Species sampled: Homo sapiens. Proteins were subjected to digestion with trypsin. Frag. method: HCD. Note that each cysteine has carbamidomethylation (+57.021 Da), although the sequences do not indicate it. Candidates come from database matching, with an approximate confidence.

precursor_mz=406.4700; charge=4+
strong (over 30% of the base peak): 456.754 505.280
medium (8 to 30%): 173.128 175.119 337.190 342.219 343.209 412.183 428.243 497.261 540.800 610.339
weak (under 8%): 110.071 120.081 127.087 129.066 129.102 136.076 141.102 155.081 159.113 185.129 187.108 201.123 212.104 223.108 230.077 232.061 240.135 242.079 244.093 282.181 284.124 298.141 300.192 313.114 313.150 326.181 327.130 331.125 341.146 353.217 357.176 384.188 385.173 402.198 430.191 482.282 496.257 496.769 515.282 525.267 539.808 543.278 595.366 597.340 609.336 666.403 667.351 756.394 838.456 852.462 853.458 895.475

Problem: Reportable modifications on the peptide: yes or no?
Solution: No reportable modification.

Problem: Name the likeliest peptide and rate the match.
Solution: AGDSVLAPGGDALRPAR (0.99)

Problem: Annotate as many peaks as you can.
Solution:
ion	m/z
internal-PG-CO	127.09
b2	129.07
internal-PG	155.08
internal-SV-CO	159.11
y1	175.12
internal-LA	185.13
internal-SV	187.11
internal-PGG	212.10
internal-GGD	230.08
b3	244.09
internal-LAP	282.18
internal-SVL	300.19
b4-H2O	313.11
y3-NH3	326.18
internal-PGGD	327.13
b4	331.13
y10^3	337.19
y6^2	342.22
y3	343.21
internal-GDAL	357.18
a5	402.20
b5-H2O	412.18
y8^2	428.24
b5	430.19
y9^2	456.75
y4-NH3	482.28
y10-NH3^2	496.77
y10^2	505.28
a6	515.28
b6-H2O	525.27
y11^2	540.80
b6	543.28
y5-NH3	595.37
y12^2	597.34
y6-NH3	666.40
y8-NH3	838.46
y9-NH3	895.48